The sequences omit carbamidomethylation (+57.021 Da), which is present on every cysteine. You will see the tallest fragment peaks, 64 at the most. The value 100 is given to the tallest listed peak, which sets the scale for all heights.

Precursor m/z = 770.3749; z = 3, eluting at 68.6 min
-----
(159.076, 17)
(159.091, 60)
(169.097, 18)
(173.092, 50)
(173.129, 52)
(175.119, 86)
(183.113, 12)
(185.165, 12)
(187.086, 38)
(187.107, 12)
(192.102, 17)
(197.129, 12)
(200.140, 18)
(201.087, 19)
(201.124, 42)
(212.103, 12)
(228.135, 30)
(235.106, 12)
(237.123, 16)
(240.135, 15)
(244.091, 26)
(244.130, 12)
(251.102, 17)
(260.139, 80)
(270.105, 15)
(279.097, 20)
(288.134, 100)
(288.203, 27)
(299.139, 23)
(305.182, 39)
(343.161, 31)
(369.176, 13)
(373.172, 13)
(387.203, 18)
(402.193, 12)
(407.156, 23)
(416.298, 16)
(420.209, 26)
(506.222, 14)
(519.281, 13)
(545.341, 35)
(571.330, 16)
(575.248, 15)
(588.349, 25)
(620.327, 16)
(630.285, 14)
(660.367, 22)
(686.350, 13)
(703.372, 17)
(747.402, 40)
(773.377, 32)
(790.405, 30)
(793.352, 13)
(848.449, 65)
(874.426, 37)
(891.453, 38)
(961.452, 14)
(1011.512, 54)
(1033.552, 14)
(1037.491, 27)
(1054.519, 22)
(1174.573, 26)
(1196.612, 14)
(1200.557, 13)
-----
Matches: no peptide assigned
Precursor neutral mass: 2308.103 Da

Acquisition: enzyme=trypsin. Tandem mass spectra were obtained by HCD.